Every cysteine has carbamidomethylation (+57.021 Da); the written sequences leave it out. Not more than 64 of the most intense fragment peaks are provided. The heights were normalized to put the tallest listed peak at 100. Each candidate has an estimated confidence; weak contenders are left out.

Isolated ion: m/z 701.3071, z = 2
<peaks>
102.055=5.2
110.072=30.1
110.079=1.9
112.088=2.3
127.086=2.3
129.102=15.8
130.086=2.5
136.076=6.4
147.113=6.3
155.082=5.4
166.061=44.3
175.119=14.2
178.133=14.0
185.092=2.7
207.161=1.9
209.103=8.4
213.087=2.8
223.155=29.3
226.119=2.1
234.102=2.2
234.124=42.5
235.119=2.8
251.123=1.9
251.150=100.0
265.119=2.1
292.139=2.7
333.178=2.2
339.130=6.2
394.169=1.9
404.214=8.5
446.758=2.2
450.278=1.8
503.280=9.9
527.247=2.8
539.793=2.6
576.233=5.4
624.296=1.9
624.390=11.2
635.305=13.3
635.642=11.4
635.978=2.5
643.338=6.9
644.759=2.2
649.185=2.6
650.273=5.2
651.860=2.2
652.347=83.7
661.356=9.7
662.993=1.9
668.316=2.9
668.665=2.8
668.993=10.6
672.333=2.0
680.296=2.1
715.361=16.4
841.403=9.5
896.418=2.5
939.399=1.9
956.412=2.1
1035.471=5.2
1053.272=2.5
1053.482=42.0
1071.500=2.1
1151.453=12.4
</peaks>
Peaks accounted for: b2 = 251.150, y11-H3PO4 = 1053.482, immonium H = 110.072, a2 = 223.155, y7 = 715.361, y1-H2O = 129.102, y11 = 1151.453, y5 = 503.280, y9-H3PO4 = 841.403, y4 = 404.214, y1 = 147.113, y11^2+ = 576.233, immonium E = 102.055, y11-H3PO4^2+ = 527.247, int(PD) = 213.087, int(HP) = 235.119, int(PD-CO) = 185.092, int(PDGS[Phospho]PD) = 649.185, y1-NH3 = 130.086, y3 = 333.178, y12^2+ = 644.759
Best hit: LHPDGS[Phospho]PDVAGEK, probability 0.99
Mods: phosphorylation on S6
Molecular formula: C56H89N16O24P
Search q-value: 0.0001
Protein match: Treslin (TICRR, Q7Z2Z1)
Position in protein: 594-606
Taxon: Homo sapiens
Residues whose order the peaks leave open: P3-S6, P7-D8, G11-E12

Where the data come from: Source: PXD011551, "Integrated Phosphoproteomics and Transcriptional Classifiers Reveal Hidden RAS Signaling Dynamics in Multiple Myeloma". The sample originates from Homo sapiens. The sample: health: multiple myeloma; strain: AMO-1; extract: phosphopeptide enrichment (Fe3+-IMAC). Peptides were produced with trypsin as the protease. Recorded with HCD fragmentation (instrument: Q Exactive Plus).